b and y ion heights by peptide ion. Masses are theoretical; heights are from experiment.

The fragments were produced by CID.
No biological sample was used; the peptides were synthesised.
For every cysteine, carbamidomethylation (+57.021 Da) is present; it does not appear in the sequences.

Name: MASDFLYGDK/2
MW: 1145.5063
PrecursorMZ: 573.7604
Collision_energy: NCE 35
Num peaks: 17
203.08 15 b2
262.14 1 y2
290.12 3 b3
319.16 9 y3
405.14 5 b4
472.72 2 y8²⁺
482.22 16 y4
508.24 1 y9²⁺
552.21 4 b5
595.31 11 y5
665.30 6 b6
742.38 15 y6
828.36 5 b7
857.40 12 y7
944.44 100 y8
1000.41 2 b9
1015.47 27 y9

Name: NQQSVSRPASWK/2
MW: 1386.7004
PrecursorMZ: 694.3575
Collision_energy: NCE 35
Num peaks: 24
243.11 20 b2
333.19 18 y2
371.17 16 b3
420.22 18 y3
458.20 7 b4
491.26 4 y4
509.28 2 y9²⁺
528.27 7 b10²⁺
557.27 2 b5
573.31 41 y10²⁺
588.31 89 y5
621.30 12 b11²⁺
637.34 27 y11²⁺
644.30 5 b6
744.42 27 y6
800.40 98 b7
831.45 86 y7
897.45 2 b8
930.52 41 y8
968.49 32 b9
1017.55 100 y9
1055.52 46 b10
1145.61 64 y10
1241.60 34 b11

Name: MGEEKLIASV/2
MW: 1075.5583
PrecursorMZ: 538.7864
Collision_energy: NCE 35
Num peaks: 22
189.07 7 b2
205.12 49 y2
276.16 29 y3
315.71 3 y6²⁺
318.11 11 b3
389.24 7 y4
401.21 2 b7²⁺
436.73 7 b8²⁺
444.76 7 y8²⁺
447.15 15 b4
473.27 3 y9²⁺
480.25 67 b9²⁺
502.32 9 y5
575.25 7 b5
630.42 14 y6
688.33 19 b6
759.46 23 y7
801.42 100 b7
872.45 97 b8
888.50 14 y8
945.53 29 y9
959.49 25 b9

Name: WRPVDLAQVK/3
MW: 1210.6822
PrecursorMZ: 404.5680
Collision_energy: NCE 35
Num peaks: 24
147.11 3 y1
187.62 1 y3²⁺
223.14 4 y4²⁺
246.18 5 y2
270.16 6 b4²⁺
279.68 32 y5²⁺
327.67 32 b5²⁺
337.20 8 y6²⁺
343.19 7 b2
374.24 27 y3
384.21 65 b6²⁺
386.73 3 y7²⁺
419.73 11 b7²⁺
435.26 9 y8²⁺
445.28 100 y4
483.76 4 b8²⁺
513.31 25 y9²⁺
533.30 6 b9²⁺
539.31 10 b4
558.36 42 y5
654.34 35 b5
673.39 15 y6
767.42 4 b6
772.46 3 y7

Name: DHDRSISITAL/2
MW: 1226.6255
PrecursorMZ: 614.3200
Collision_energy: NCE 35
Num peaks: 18
203.14 2 y2
253.09 4 b2
304.19 13 y3
368.12 2 b3
406.19 7 b7²⁺
417.27 4 y4
462.73 13 b8²⁺
504.30 76 y5
513.25 96 b9²⁺
524.22 4 b4
548.77 100 b10²⁺
556.81 15 y10²⁺
724.34 24 b6
811.37 4 b7
924.45 50 b8
975.55 4 y9
1025.50 11 b9
1096.54 4 b10